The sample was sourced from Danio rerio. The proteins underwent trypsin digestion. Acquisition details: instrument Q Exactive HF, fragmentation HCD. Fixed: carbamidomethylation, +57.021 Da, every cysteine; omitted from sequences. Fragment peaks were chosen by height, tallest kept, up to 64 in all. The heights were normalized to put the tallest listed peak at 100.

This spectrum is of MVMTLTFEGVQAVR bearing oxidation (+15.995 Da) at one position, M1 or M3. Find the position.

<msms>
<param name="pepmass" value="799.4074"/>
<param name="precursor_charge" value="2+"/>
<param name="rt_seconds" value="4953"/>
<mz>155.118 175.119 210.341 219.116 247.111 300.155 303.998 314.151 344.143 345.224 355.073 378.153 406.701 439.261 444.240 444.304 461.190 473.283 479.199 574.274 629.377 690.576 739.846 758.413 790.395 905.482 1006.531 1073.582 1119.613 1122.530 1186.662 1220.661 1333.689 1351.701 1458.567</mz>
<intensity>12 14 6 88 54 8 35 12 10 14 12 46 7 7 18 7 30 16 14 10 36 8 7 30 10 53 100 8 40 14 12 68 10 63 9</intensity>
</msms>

Agreement with b2+ at 247.111 and y12+ at 1351.701 is found for M1 but not for M3. It sits on M1: M[Oxidation]VMTLTFEGVQAVR.

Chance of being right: 0.99
Annotation: 175.119 = y1+; 345.224 = y3+; 473.283 = y4+; 629.377 = y6+; 758.413 = y7+; 905.482 = y8+; 1006.531 = y9+; 1119.613 = y10+; 1220.661 = y11+; 1351.701 = y12+; 247.111 = b2+; 378.153 = b3+; 479.199 = b4+; 444.240 = y8-H2O++; 1333.689 = y12-H2O+; 314.151 = b3-CH4SO+; 461.190 = b4-H2O+; 574.274 = b5-H2O+; 219.116 = a2+; 790.395 = p-H2O++